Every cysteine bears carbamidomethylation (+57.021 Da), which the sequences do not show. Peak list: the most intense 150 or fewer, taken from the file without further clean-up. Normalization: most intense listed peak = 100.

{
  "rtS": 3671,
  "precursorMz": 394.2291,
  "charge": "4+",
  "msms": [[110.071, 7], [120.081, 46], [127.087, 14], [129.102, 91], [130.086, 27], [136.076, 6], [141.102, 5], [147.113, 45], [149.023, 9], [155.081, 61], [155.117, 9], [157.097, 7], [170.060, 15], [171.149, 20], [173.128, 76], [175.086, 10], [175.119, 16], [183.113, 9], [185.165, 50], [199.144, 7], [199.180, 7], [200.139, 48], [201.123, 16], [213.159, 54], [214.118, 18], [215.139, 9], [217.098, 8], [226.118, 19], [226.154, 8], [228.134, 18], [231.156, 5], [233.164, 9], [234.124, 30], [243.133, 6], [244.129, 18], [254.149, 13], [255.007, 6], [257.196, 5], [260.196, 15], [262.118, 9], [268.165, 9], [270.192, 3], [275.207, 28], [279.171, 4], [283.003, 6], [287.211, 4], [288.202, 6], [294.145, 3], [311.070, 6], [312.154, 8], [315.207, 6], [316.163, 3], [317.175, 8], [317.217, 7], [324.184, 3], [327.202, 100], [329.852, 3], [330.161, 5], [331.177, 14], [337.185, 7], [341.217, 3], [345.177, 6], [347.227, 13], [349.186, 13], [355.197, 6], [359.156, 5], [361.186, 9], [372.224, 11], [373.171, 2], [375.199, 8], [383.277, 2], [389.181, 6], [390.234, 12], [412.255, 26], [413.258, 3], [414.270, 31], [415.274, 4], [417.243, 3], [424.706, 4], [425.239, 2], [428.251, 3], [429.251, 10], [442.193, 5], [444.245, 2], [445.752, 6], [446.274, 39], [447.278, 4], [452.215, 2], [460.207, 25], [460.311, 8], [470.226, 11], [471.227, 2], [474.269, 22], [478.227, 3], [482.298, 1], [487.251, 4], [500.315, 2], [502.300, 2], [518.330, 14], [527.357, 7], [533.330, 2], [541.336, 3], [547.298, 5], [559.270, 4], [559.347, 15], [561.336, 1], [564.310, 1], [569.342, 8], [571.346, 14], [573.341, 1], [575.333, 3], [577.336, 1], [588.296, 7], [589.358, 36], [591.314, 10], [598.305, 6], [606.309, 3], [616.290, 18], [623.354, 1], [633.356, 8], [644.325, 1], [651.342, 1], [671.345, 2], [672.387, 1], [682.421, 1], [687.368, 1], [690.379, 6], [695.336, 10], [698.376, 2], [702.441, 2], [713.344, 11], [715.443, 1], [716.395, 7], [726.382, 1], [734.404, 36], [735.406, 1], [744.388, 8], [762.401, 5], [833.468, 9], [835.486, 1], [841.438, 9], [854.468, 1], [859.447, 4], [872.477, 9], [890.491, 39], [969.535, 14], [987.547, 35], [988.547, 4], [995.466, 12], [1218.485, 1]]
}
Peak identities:
327.20 b3
129.10 y1-H2O
213.16 b2
185.17 a2
120.08 imm. F
147.11 y1
446.27 a4
890.49 y8
734.40 y6
987.55 y9
275.21 y2
130.09 y1-NH3
474.27 b4
969.54 y9-H2O
518.33 y4
254.15 int(PGV)
390.23 y3
470.23 int(PGVTD)
372.22 y3-H2O
361.19 int(VNF)
833.47 y7
268.17 int(IPG)
872.48 y8-H2O
633.36 y5
569.34 b5-H2O
375.20 int(NFI)
716.40 y6-H2O
345.18 int(TDK)
445.75 y8(2+)
355.20 int(PGVT)
257.20 y2-H2O
359.16 int(DKD)
487.25 int(DKDK)
988.55 y9 13C
447.28 a4 13C
329.85 y9(3+)
417.24 y7(2+)
500.32 y4-H2O
471.23 int(PGVTD) 13C
373.17 int(GVTD)
444.25 int(VTDK)
735.41 y6 13C
Leading candidate: IVNFIPGVTDKDKK [99%]
Formula: C72H120N18O21
Monoisotopic mass: 1572.8875 Da
Explained intensity: 45%
Cleavages seen: 12 of 13
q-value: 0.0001
Protein match: Elongation factor 1-gamma, putative (G4LXB1)
Location: 32-45
Order taken from the database: I1-V2

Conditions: In terms of species, the sample is from Schistosoma mansoni. Sample conditions: material: male posterior third (back end); time: adult, 45 days after mouse infection; sex: male. Enzymatic digestion was performed using trypsin.